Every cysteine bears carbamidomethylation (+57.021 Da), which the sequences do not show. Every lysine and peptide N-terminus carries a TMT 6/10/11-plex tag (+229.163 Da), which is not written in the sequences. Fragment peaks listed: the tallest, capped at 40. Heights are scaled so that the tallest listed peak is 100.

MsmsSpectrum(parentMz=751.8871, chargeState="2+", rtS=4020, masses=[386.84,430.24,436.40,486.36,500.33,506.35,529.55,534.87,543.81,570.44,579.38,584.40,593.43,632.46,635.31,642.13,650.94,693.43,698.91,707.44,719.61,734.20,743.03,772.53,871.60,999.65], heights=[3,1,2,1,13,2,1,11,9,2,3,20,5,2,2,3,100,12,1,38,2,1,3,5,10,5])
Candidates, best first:
1) FEEHVQSVDIA - very strong, 99%
Mods: only the fixed ones; Chemical formula: C64[13C]4H104N15[15N]O22; Theoretical neutral mass: 1501.7616 Da; Matched intensity: 87%; Cleavages seen: 9 of 10; Source protein: Elongation factor 1-delta (EEF1D, P29692); Taxon: Homo sapiens; Cleavage: one end was not made by the enzyme; Order not shown by the fragments: F1-E2
Matched peaks:
506.35: b2
635.31: b3
772.53: b4
871.60: b5
999.65: b6
500.33: b6 2+
543.81: b7 2+
593.43: b8 2+
650.94: b9 2+
707.44: b10 2+
486.36: y5-H2O
534.87: b7-H2O 2+
584.40: b8-H2O 2+
743.03: parent-H2O 2+

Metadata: Taxonomy: Homo sapiens. Exploratory study of the host proteome in bronchoalveolar lavage fluid supernatant from tuberculosis patients, comparing active pretreatment TB cases with clinically cured patients at the end of standard 6-month therapy (one of whom later relapsed). All ten patient samples were multiplexed in a single TMT 10-plex set and fractionated into 10 fractions before LC-MS. Sample conditions: material: bronchoalveolar lavage fluid supernatant; mixed groups: active TB pretreatment and end of treatment in one TMT set; extract: albumin and IgG depleted, C18 StageTip fractionated peptides; fraction: fraction 2. The proteins were cleaved with trypsin. Acquired on Orbitrap Fusion Lumos with CID. Fragment masses are of low resolution, good to about 0.5 m/z.